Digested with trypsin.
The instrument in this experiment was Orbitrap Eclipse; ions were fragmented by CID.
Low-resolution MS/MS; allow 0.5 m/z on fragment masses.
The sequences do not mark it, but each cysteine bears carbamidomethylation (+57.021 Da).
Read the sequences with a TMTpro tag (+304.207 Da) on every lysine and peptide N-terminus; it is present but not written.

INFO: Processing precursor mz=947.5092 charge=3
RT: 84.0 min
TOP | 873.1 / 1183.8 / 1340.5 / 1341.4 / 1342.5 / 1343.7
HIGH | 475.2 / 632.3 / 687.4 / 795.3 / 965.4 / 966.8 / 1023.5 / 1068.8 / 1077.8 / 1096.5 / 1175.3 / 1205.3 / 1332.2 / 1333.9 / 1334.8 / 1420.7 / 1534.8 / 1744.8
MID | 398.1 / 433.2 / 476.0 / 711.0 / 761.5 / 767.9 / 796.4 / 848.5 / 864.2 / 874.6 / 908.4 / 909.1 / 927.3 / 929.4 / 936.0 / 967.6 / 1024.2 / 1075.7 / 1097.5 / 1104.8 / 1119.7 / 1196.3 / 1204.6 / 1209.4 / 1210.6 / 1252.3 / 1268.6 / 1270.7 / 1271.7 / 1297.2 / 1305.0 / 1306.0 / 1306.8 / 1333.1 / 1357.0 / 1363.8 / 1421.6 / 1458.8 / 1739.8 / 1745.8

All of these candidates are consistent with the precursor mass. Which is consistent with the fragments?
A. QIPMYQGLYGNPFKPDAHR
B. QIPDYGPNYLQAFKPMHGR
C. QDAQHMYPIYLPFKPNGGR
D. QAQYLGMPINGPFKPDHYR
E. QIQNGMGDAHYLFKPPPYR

It is D, QAQYLGMPINGPFKPDHYR.

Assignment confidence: near certain
Identified fragments:
- b4++, 398.1
- b1, 433.2
- y3, 475.2
- y3 iso1, 476.0
- b3, 632.3
- y5, 687.4
- y9++ or b10++, 711.0
- y10++, 767.9
- b4, 795.3
- b4 iso1, 796.4
- y12++, 873.1
- b5, 908.4
- y13-H2O++, 929.4
- b6, 965.4
- y14++, 966.8
- y15++, 1023.5
- b14-H2O++, 1068.8
- b14++, 1077.8
- b7, 1096.5
- b7 iso1, 1097.5
- y6, 1119.7
- b16++, 1183.8
- y18++, 1204.6
- b17++, 1252.3
- b9, 1306.8
- b18++, 1333.9
- y8, 1363.8
- y9 or b10, 1420.7
- y10, 1534.8
- y12, 1744.8
- y12 iso1, 1745.8